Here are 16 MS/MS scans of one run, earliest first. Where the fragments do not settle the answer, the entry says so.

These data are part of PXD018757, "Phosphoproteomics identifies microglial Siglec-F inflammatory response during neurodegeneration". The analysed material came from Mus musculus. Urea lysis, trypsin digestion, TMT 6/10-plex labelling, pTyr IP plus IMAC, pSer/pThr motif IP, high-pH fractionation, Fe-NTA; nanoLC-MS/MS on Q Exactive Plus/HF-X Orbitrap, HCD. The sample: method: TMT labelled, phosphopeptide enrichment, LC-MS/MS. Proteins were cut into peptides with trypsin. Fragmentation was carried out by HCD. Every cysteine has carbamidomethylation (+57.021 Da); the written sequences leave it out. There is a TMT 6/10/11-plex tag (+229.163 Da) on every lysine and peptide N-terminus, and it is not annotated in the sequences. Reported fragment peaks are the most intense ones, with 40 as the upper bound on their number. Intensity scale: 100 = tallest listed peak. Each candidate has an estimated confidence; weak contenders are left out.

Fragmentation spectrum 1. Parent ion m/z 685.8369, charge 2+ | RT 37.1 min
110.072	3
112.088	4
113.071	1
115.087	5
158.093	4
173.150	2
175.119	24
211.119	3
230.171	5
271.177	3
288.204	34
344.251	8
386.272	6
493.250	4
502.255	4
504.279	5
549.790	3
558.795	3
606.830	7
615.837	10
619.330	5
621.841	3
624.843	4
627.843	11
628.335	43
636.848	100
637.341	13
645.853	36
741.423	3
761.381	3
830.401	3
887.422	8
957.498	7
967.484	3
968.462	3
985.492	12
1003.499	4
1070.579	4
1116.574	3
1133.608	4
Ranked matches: {"RGS[+79.9663]QESELR": 0.99}
Fragment assignments:
ion	m/z
y1+	175.119
y2+	288.204
y4+	504.279
y6+	761.381
b1+	386.272
y1-NH3+	158.093
y2-NH3+	271.177
y7-H3PO4+	830.401
y8-H3PO4+	887.422
b7-H3PO4+	985.492
b7-H3PO4++	493.250
b8-H3PO4++	549.790
parent-H3PO4++	636.848
immonium R-NH3	112.088
tag ion	230.171

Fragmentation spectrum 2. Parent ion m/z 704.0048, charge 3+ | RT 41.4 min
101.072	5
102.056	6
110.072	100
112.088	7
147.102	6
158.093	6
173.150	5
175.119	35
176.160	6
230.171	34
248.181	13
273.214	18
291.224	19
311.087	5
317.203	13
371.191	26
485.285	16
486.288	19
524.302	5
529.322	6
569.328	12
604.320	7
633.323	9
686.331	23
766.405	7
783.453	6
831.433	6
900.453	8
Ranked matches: {"AGAGM[+15.9949]ITQHS[+79.9663]STASPVNR": 0.55, "AGAGM[+15.9949]ITQHSSTAS[+79.9663]PVNR": 0.20, "AGAGM[+15.9949]IT[+79.9663]QHSSTASPVNR": 0.05, "anything else": 0.20}
Positional isomers that this scan does not fully resolve.
Fragment assignments, assuming the first:
ion	m/z
y1+	175.119
y4+	485.285
y8+	831.433
b4+	486.288
b5+	633.323
y1-NH3+	158.093
y9-H3PO4+	900.453
b5-CH4SO+	569.328
b7-CH4SO+	783.453
a1+	273.214
immonium Q	101.072
immonium H	110.072
immonium R-NH3	112.088
tag ion	230.171

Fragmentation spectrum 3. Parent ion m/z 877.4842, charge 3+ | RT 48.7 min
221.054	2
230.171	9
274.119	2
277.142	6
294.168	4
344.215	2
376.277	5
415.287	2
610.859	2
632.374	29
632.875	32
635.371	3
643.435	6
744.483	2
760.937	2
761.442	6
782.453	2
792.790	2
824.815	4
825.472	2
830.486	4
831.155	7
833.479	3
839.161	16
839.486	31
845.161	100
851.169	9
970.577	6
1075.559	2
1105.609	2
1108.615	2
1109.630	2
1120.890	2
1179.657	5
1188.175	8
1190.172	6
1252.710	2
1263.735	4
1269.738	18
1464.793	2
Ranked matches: {"NVS[+79.9663]ERKDHRPETPGIK": 0.90}
Fragment assignments:
ion	m/z
y1+	376.277
y4+	643.435
y5+	744.483
y7+	970.577
y9+	1263.735
y9++	632.374
b1+	344.215
b7-H3PO4+	1269.738
b7-H3PO4++	635.371
b10-H3PO4++	830.486
a2+	415.287
tag ion	230.171
y9++ iso1	632.875

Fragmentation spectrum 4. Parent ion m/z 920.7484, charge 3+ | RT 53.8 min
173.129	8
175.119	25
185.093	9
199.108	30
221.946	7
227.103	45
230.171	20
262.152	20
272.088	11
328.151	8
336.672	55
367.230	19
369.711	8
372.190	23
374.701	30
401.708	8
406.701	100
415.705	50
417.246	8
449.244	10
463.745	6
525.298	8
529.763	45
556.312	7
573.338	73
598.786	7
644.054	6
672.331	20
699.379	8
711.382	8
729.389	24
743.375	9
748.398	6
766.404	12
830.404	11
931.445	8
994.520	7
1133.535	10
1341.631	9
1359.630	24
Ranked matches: {"HTGM[+15.9949]ASIDSSAPETTSDSS[+79.9663]PTLSR": 0.80, "HTGM[+15.9949]ASIDSSAPETTSDS[+79.9663]SPTLSR": 0.20}
Positional isomers that this scan does not fully resolve.
Fragment assignments, assuming the first:
ion	m/z
y1+	175.119
y2+	262.152
y5+	573.338
b1+	367.230
b3+	525.298
b4+	672.331
b4++	336.672
b5+	743.375
b5++	372.190
b6+	830.404
b6++	415.705
b8++	529.763
y5-NH3+	556.312
y7-H3PO4+	729.389
y9-H3PO4+	931.445
y11-H3PO4+	1133.535
y13-H3PO4+	1359.630
b6-CH4SO+	766.404
b6-H2O++	406.701
b8-CH4SO+	994.520
int. PT	199.108
int. PE	227.103
int. PET	328.151
tag ion	230.171

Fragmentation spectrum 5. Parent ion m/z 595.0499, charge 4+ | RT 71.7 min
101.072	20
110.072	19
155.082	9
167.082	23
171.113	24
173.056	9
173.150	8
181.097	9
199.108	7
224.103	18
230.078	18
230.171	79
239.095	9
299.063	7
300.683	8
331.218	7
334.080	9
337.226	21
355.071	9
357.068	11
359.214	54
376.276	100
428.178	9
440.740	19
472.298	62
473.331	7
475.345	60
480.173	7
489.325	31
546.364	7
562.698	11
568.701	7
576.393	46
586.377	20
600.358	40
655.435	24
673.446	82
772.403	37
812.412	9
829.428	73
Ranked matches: {"ELQGDGPPSS[+79.9663]PTNDPTVK": 0.70, "ELQGDGPPS[+79.9663]SPTNDPTVK": 0.15, "ELQGDGPPSSPT[+79.9663]NDPTVK": 0.10}
Positional isomers that this scan does not fully resolve.
Fragment assignments, assuming the first:
ion	m/z
y1+	376.276
y2+	475.345
y3+	576.393
y4+	673.446
y4++	337.226
b1+	359.214
b2+	472.298
b3+	600.358
b5+	772.403
b6+	829.428
y4-H2O+	655.435
a1+	331.218
int. GP	155.082
int. PT-CO	171.113
int. GD	173.056
int. PT-H2O	181.097
int. PT	199.108
int. ND	230.078
int. PTND	428.178
immonium Q	101.072
tag ion	230.171

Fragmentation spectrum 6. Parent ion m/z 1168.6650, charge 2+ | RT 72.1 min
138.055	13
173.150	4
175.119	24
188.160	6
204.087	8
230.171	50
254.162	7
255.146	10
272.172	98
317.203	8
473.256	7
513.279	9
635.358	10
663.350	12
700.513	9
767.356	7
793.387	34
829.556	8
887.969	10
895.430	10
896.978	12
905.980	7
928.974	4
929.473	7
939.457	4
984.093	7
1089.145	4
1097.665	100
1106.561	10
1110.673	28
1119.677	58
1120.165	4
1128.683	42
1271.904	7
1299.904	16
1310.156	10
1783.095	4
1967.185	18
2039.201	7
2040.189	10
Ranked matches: {"IKELKPEQETT[+79.9663]PR": 0.98}
Fragment assignments:
ion	m/z
y1+	175.119
y2+	272.172
b2+	700.513
b3+	829.556
b5+	1299.904
b9+	1783.095
y2-H2O+	254.162
y2-NH3+	255.146
y8-H3PO4+	939.457
b11-H3PO4+	1967.185
b11-H3PO4++	984.093
a5+	1271.904
parent-H3PO4++	1119.677
tag ion	230.171

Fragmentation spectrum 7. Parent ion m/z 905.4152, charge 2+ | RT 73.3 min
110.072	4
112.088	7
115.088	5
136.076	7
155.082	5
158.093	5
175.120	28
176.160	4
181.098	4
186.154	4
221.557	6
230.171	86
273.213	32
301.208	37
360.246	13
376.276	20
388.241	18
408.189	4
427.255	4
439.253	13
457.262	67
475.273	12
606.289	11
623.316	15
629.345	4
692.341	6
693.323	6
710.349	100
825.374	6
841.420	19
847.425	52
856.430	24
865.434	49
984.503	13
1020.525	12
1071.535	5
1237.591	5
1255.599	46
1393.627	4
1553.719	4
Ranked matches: {"ASS[+79.9663]PGYIDSPTYSR": 0.70, "ASSPGYIDS[+79.9663]PTYSR": 0.25}
Positional isomers that this scan does not fully resolve.
Fragment assignments, assuming the first:
ion	m/z
y1+	175.120
y5+	623.316
y6+	710.349
y7+	825.374
y11+	1255.599
b1+	301.208
b2+	388.241
y1-NH3+	158.093
y3-NH3+	408.189
y5-NH3+	606.289
y6-H2O+	692.341
y6-NH3+	693.323
y11-H2O+	1237.591
b3-H3PO4+	457.262
a1+	273.213
a2+	360.246
parent-H3PO4++	856.430
int. PG	155.082
immonium R-NH3	112.088
immonium Y	136.076
tag ion	230.171

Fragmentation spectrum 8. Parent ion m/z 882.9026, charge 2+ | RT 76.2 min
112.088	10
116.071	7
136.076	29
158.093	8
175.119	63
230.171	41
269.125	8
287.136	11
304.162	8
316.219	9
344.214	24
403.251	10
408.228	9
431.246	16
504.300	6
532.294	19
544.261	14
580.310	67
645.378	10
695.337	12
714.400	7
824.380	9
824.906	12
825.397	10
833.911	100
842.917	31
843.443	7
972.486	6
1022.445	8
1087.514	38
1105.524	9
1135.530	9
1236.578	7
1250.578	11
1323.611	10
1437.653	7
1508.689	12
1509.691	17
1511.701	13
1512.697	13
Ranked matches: {"NSTLS[+79.9663]EEDYIER": 0.99}
Fragment assignments:
ion	m/z
y1+	175.119
y2+	304.162
y4+	580.310
y5+	695.337
y6+	824.380
b1+	344.214
b2+	431.246
b3+	532.294
b4+	645.378
y1-NH3+	158.093
y2-NH3+	287.136
y8-H3PO4+	1022.445
y9-H3PO4+	1135.530
y10-H3PO4+	1236.578
y11-H3PO4+	1323.611
b5-H3PO4+	714.400
b6-H3PO4+	843.443
b7-H3PO4+	972.486
b8-H3PO4+	1087.514
b9-H3PO4+	1250.578
a1+	316.219
a2+	403.251
a3+	504.300
parent-H3PO4++	833.911
immonium R-NH3	112.088
immonium Y	136.076
tag ion	230.171

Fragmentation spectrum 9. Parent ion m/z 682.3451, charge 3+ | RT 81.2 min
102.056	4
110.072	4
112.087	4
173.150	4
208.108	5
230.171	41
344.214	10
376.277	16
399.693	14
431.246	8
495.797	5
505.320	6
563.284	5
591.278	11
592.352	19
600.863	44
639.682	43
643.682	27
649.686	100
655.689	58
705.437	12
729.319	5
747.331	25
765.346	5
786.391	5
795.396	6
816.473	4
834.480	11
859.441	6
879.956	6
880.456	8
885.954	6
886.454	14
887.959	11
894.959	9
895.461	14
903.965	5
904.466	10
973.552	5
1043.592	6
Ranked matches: {"NSCSS[+79.9663]PLRELSEK": 0.85, "NSCS[+79.9663]SPLRELSEK": 0.15}
Positional isomers that this scan does not fully resolve.
Fragment assignments, assuming the first:
ion	m/z
y1+	376.277
y2+	505.320
y3+	592.352
y4+	705.437
y5+	834.480
y6++	495.797
y8++	600.863
b1+	344.214
b2+	431.246
b3+	591.278
y5-H2O+	816.473
y6-NH3+	973.552
b5-H3PO4+	747.331
b12-H3PO4++	786.391
a3+	563.284
parent-H3PO4+++	649.686
immonium E	102.056
immonium R-NH3	112.087
tag ion	230.171

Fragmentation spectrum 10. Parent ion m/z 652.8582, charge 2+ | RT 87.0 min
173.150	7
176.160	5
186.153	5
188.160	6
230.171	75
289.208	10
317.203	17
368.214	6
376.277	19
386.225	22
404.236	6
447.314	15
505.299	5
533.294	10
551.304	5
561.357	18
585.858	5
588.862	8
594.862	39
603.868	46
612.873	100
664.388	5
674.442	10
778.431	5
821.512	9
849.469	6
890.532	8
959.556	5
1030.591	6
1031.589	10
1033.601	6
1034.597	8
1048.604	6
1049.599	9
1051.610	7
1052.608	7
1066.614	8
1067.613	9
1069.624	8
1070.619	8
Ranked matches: {"SS[+79.9663]FLNAK": 0.99}
Fragment assignments:
ion	m/z
y1+	376.277
y2+	447.314
y3+	561.357
y4+	674.442
y5+	821.512
b1+	317.203
y6-H3PO4+	890.532
b2-H3PO4+	386.225
b3-H3PO4+	533.294
a1+	289.208
parent-H3PO4++	603.868
tag ion	230.171

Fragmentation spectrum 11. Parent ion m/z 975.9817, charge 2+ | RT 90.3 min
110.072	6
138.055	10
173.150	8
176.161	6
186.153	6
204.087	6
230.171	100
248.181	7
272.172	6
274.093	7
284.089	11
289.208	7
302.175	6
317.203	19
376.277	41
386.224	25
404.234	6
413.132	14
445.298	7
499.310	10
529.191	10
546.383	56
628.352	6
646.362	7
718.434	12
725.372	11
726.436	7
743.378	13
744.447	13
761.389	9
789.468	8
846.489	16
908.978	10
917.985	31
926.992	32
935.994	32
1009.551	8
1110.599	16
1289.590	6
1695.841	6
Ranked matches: {"SSLEDT[+79.9663]YGAGDGLK": 0.70, "SS[+79.9663]LEDTYGAGDGLK": 0.25}
Positional isomers that this scan does not fully resolve.
Fragment assignments, assuming the first:
ion	m/z
y1+	376.277
y3+	546.383
y5+	718.434
y6+	789.468
y7+	846.489
y8+	1009.551
b1+	317.203
b2+	404.234
b4+	646.362
b5+	761.389
y12-H3PO4++	725.372
b2-H2O+	386.224
b3-H2O+	499.310
b4-H2O+	628.352
b5-H2O+	743.378
a1+	289.208
parent-H3PO4++	926.992
tag ion	230.171

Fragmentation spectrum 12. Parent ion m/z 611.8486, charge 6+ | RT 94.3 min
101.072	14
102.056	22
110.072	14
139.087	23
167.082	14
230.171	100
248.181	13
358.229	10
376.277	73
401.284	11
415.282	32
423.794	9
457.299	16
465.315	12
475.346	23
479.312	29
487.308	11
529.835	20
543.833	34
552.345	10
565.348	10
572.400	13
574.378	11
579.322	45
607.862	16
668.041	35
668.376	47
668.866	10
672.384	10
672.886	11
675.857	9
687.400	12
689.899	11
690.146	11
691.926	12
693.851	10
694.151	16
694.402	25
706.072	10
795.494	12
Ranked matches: {"KLEQEQEGEKDIATEKPGS[+79.9663]PVK": 0.99}
Fragment assignments:
ion	m/z
y1+	376.277
y2+	475.346
y3+	572.400
b3++	415.282
b4++	479.312
b5++	543.833
b6++	607.862
b7++	672.384
b11+++	668.041
y6-H3PO4+	795.494
y9-H3PO4++	691.926
immonium Q	101.072
immonium E	102.056
tag ion	230.171
b11+++ iso1	668.376
b7++ iso1	672.886

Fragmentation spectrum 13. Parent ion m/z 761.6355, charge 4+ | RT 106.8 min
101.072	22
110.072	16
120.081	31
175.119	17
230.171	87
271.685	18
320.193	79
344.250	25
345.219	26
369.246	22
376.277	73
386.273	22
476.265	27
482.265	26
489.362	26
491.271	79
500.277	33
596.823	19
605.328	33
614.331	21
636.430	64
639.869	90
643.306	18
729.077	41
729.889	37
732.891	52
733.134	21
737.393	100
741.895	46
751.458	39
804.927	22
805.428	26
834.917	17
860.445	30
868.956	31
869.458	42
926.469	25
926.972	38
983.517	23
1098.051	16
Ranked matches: {"RPSS[+79.9663]LNDLDQSQDEREIDFLK": 0.65, "RPS[+79.9663]SLNDLDQSQDEREIDFLK": 0.30}
Positional isomers that this scan does not fully resolve.
Fragment assignments, assuming the first:
ion	m/z
y1+	376.277
y2+	489.362
y3+	636.430
y4+	751.458
y8++	639.869
y11++	804.927
y12++	868.956
y13++	926.469
b1+	386.273
y12-NH3++	860.445
b4-H3PO4++	320.193
b7-H3PO4++	491.271
b9-H3PO4++	605.328
b17-H3PO4++	1098.051
immonium Q	101.072
immonium F	120.081
tag ion	230.171
y11++ iso1	805.428
y12++ iso1	869.458
y13++ iso1	926.972

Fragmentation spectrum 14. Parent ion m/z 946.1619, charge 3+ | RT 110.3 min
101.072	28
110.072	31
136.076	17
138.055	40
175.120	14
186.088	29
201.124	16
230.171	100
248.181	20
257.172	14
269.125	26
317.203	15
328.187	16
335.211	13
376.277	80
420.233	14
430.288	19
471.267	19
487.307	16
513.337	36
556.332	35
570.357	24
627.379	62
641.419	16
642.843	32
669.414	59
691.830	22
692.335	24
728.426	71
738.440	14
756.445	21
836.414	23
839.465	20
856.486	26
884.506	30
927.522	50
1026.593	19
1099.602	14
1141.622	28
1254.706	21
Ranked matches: {"SLGS[+79.9663]LSQGSANATVLDVAQTGGHK": 0.95}
Fragment assignments:
ion	m/z
y1+	376.277
y2+	513.337
y2++	257.172
y3+	570.357
y4+	627.379
y5+	728.426
y6+	856.486
y7+	927.522
y8+	1026.593
y9+	1141.622
y10+	1254.706
b1+	317.203
b2+	430.288
b3+	487.307
y6-NH3+	839.465
y6-NH3++	420.233
b4-H3PO4+	556.332
b5-H3PO4+	669.414
b6-H3PO4+	756.445
b6-H2O+	836.414
b7-H3PO4+	884.506
b10-H3PO4+	1099.602
int. QG	186.088
int. LS	201.124
int. VLD	328.187
immonium Q	101.072
immonium H	110.072
tag ion	230.171

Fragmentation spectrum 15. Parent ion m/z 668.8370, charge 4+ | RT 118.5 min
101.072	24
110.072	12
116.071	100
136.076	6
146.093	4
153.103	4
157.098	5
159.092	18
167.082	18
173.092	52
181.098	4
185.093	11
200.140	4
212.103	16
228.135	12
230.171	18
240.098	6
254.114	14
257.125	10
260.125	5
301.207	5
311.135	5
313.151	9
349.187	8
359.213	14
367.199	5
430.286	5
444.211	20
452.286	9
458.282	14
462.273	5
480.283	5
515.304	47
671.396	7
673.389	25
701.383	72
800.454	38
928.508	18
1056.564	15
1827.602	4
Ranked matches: {"EVGWVQQVPNTTT[+79.9663]PPATLPSSGP": 0.55, "EVGWVQQVPNTTTPPAT[+79.9663]LPSSGP": 0.20, "EVGWVQQVPNT[+79.9663]TTPPATLPSSGP": 0.10, "EVGWVQQVPNTT[+79.9663]TPPATLPSSGP": 0.10}
Positional isomers that this scan does not fully resolve.
Fragment assignments, assuming the first:
ion	m/z
y1+	116.071
y2+	173.092
y3+	260.125
y5+	444.211
b1+	359.213
b2+	458.282
b3+	515.304
b4+	701.383
b5+	800.454
b6+	928.508
b7+	1056.564
a2+	430.286
a4+	673.389
int. VG	157.098
int. PS-H2O	167.082
int. PS	185.093
int. VQ-CO	200.140
int. PN	212.103
int. VQ	228.135
int. QQ	257.125
int. PNT	313.151
int. PPAT	367.199
int. PPATL	480.283
immonium Q	101.072
immonium W	159.092
tag ion	230.171

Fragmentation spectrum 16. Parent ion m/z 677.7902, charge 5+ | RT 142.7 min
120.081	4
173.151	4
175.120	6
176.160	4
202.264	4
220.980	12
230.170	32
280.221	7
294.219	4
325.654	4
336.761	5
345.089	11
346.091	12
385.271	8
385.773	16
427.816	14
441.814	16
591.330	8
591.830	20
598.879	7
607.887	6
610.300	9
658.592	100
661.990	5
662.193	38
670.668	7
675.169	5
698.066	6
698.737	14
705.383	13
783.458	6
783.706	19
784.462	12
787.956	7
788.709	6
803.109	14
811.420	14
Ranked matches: {"KLS[+79.9663]LPTDLKPDLDVKDNSFSR": 0.90}
Fragment assignments:
ion	m/z
y1+	175.120
y5+	610.300
y8++	591.330
y10++	705.383
y12++	811.420
y14+++	698.066
b1++	294.219
b3-H3PO4++	385.271
b4-H3PO4++	441.814
immonium F	120.081
tag ion	230.170